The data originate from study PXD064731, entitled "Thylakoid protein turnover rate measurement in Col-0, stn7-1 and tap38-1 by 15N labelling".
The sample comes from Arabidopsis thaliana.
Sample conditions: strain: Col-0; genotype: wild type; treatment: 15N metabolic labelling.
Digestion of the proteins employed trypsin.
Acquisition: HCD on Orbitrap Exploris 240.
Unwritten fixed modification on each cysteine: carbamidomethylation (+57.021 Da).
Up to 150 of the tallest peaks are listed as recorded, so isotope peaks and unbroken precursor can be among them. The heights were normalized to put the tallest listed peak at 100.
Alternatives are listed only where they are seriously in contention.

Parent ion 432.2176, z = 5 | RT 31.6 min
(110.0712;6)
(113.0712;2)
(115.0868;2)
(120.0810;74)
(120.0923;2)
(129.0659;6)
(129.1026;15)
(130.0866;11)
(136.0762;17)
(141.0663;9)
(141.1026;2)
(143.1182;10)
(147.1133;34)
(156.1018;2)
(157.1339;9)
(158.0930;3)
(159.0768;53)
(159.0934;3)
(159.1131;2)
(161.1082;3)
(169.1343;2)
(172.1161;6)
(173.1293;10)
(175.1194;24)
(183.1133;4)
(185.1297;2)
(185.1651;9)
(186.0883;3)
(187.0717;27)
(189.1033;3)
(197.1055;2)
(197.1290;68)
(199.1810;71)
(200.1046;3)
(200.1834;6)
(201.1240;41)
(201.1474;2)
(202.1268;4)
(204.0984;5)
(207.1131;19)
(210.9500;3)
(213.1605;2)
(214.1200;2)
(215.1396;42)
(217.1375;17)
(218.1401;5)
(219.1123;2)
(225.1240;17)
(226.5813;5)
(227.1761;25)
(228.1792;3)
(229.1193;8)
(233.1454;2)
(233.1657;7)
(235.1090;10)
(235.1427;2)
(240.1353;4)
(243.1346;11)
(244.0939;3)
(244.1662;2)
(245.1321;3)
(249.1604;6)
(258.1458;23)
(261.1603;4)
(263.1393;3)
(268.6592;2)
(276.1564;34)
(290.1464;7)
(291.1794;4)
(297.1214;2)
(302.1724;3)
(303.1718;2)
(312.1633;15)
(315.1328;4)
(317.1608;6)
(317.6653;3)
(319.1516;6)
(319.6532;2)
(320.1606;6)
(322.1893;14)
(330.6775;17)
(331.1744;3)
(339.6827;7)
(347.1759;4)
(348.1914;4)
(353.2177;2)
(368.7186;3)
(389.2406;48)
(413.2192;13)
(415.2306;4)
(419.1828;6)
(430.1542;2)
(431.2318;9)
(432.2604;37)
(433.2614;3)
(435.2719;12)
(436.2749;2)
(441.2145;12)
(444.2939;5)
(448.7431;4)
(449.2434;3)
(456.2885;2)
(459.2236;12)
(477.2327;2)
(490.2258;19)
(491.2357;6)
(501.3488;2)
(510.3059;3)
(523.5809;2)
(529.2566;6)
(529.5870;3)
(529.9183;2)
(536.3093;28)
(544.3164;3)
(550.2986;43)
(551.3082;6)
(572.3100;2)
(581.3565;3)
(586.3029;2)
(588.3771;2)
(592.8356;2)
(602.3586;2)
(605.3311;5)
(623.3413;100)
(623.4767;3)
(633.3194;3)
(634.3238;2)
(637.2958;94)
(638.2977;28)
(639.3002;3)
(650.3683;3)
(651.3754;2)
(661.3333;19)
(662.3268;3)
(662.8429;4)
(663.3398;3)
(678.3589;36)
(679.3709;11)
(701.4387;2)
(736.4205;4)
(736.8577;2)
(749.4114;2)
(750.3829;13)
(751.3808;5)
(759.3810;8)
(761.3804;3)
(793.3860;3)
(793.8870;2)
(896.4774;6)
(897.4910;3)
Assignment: DLMIVNM(+15.99)GPHHPSMHGVLR (75%); DLM(+15.99)IVNMGPHHPSMHGVLR (15%)
The site of the modification is ambiguous.
Taxon: Arabidopsis thaliana | Neutral mass: 2156.052 Da
Fragment matches under the best match:
  175.12 y1
  444.29 y4
  581.36 y5
  291.18 y5²⁺
  896.48 y8
  448.74 y8²⁺
  662.84 y12²⁺
  491.24 y13³⁺
  793.39 y14²⁺
  529.26 y14³⁺
  229.12 b2
  572.31 b5
  158.09 y1-NH3
  348.19 y6-NH3²⁺
  761.38 y14-CH4SO²⁺
  201.12 a2
  544.32 a5
  110.07 imm(H)
  202.13 a2 13C
  449.24 y8²⁺ 13C
  529.59 y14³⁺ 13C
  529.92 y14³⁺ 13C2
  663.34 y12²⁺ 13C
  793.89 y14²⁺ 13C